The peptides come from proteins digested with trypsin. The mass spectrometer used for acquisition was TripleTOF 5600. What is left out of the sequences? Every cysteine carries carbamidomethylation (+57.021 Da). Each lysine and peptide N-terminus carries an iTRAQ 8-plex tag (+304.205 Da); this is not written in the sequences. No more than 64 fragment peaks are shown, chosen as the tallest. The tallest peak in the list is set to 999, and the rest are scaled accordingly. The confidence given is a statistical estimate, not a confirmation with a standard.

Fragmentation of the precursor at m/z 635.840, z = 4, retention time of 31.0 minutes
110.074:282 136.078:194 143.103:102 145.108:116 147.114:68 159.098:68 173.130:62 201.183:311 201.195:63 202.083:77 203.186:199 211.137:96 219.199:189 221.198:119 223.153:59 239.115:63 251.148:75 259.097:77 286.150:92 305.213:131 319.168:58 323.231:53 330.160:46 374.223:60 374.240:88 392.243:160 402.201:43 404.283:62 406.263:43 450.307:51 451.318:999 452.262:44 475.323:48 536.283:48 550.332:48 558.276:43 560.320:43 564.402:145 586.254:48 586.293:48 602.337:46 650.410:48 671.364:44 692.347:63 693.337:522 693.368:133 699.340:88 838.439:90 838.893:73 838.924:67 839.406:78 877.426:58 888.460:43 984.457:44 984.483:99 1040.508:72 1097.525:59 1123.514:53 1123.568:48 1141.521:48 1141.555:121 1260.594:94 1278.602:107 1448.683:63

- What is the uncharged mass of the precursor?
  With 1.00728 as the proton mass, (m/z − 1.00728) × 4 = 2539.331 Da.

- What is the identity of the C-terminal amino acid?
  Lysine [K].

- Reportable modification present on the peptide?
  None.

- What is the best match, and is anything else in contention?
  SWDPSYTHIGIDVNSIK
How sure: 99%

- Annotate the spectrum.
  110.074 H immonium | 136.078 Y immonium | 202.083 internal-NS | 239.115 internal-TH | 251.148 internal-HI | 305.213 cleaved tag | 374.240 y4-H2O^2 | 392.243 b1 | 451.318 y1 | 550.332 a2 | 560.320 b2-H2O | 564.402 y2 | 693.337 b3 | 838.924 b12^2 | 877.426 b5 | 888.460 b13^2 | 1040.508 b6 | 1141.555 b7 | 1260.594 b8-H2O | 1278.602 b8 | 1448.683 b10